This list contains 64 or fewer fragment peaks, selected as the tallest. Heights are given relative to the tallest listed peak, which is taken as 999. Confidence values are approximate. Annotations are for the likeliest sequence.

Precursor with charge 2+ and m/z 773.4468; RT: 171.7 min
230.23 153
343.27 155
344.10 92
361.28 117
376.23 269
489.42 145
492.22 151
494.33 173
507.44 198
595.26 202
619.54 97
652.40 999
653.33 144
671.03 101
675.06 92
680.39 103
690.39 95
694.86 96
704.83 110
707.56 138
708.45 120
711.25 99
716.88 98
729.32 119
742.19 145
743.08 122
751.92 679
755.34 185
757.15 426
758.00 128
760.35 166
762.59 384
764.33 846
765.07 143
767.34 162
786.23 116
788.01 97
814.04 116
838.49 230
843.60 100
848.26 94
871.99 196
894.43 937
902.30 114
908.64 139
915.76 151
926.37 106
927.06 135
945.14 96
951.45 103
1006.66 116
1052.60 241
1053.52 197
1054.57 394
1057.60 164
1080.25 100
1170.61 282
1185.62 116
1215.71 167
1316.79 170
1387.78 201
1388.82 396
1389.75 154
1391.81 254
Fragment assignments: 376.23 is y1; 489.42 is y2; 494.33 is b2; 595.26 is b3; 652.40 is y3; 653.33 is y3 M+1; 680.39 is a4; 690.39 is b4-H2O; 764.33 is precursor-H2O++; 767.34 is y4; 838.49 is y5; 894.43 is b6; 951.45 is y6; 1052.60 is y7; 1053.52 is y7 M+1; 1057.60 is b7; 1170.61 is b8; 1215.71 is y8
Peptide: (+229.16)-TYTLADYLK(+229.16) (0.99)
Modifications: a TMT 6/10/11-plex tag on the N-terminus and a TMT 6/10/11-plex tag on K9
Monoisotopic mass: 1544.8856 Da
Bond coverage: 8 of 8
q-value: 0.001
From protein: Dipeptidyl peptidase 4 (Dpp4, P14740)
Observed mass: 1544.879 Da
Stretches of unproven order: none

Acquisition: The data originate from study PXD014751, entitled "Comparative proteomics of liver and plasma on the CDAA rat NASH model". The sample comes from Rattus norvegicus. Conditions of this sample: strain: Han Wistar (RjHan:WI); time: 12 weeks on diet; diet: CDAA and CSAA animals mixed in one TMT plex. Peptides were generated by digestion with trypsin. Instrument: Orbitrap Fusion Lumos, CID. Fragments were measured at unit resolution, so match them within 0.5 m/z.